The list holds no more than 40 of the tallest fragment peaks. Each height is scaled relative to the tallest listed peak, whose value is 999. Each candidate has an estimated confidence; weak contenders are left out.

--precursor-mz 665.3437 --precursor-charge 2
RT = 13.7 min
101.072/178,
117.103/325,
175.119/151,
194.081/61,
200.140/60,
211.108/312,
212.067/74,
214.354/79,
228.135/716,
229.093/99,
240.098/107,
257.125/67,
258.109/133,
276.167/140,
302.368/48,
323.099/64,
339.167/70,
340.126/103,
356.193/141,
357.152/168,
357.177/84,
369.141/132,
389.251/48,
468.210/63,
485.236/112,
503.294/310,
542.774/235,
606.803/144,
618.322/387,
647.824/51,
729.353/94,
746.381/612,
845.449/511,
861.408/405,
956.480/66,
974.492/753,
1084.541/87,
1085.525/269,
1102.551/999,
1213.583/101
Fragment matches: 101.072: imm. Q, 175.119: y1+, 200.140: a2+, 211.108: b2-NH3+, 228.135: b2+, 240.098: QE-H2O internal, 257.125: QQ internal, 258.109: QE internal, 276.167: y2+, 339.167: b3-NH3+, 356.193: b3+, 357.177: QEV internal, 389.251: y3+, 468.210: b4-NH3+, 485.236: b4+, 503.294: y4+, 542.774: y9-H2O++, 606.803: y10-H2O++, 618.322: y5+, 729.353: y6-NH3+, 746.381: y6+, 845.449: y7+, 956.480: y8-H2O+, 974.492: y8+, 1084.541: y9-H2O+, 1085.525: y9-NH3+, 1102.551: y9+, 1213.583: y10-NH3+
Candidates, best first:
  VQQEVQDNITR	0.99
PTMs: none | Molecular formula: C54H92N18O21 | Calculated monoisotopic mass: 1328.6684 Da | Matched intensity: 81% | Bonds covered: 9 of 10 | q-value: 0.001 | Measured neutral mass: 1328.673 Da | Stretches of unproven order: V1-Q2

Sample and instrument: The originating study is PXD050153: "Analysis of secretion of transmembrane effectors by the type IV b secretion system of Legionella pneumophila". The material is from Legionella pneumophila. Digested with trypsin. Data were collected with HCD fragmentation on Q Exactive.